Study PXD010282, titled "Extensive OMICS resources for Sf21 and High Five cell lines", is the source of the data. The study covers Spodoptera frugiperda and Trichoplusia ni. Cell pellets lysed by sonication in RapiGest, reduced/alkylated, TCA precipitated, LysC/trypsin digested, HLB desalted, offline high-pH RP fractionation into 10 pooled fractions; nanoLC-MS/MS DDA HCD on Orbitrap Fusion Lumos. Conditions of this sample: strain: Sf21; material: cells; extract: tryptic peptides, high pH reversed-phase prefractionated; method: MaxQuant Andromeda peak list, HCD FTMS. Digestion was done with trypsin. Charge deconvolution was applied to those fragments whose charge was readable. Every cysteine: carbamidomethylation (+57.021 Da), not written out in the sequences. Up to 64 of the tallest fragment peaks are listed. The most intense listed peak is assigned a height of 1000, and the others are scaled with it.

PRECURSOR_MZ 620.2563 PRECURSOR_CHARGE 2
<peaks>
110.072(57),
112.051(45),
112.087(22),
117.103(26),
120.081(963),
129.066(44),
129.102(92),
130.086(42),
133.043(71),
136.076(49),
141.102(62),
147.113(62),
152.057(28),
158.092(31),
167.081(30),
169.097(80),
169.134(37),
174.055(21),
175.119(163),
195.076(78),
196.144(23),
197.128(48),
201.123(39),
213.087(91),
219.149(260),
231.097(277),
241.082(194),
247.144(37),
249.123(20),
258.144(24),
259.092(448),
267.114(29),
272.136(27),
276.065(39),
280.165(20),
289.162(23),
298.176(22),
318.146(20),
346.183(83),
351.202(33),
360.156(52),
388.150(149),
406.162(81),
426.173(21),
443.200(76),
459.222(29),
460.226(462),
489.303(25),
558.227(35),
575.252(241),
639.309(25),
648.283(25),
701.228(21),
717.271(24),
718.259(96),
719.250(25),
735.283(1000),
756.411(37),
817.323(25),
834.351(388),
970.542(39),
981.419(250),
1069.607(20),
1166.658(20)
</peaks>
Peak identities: 112.09 (immonium R-17), 120.08 (immonium F), 133.04 (immonium C(cam)), 158.09 (y1-17), 175.12 (y1), 219.15 (internal FV-28), 231.10 (a2), 241.08 (b2-18), 247.14 (internal FV), 259.09 (b2), 272.14 (y2-17), 276.07 (internal CD), 289.16 (y2), 346.18 (y3), 388.15 (b3-18), 406.16 (b3), 443.20 (y4-17), 460.23 (y4), 558.23 (y5-17), 575.25 (y5), 717.27 (y6-18), 718.26 (y6-17), 735.28 (y6), 817.32 (y7-17), 834.35 (y7), 981.42 (y8)
Peptide call: EEFVCDNGNR
Match probability: 99%
Chemical formula: C49H74N16O20S
Intensity explained: 79%
Backbone bonds with an ion: 8 of 9
Measured neutral mass: 1238.498 Da
Order not fixed by the main ion series: none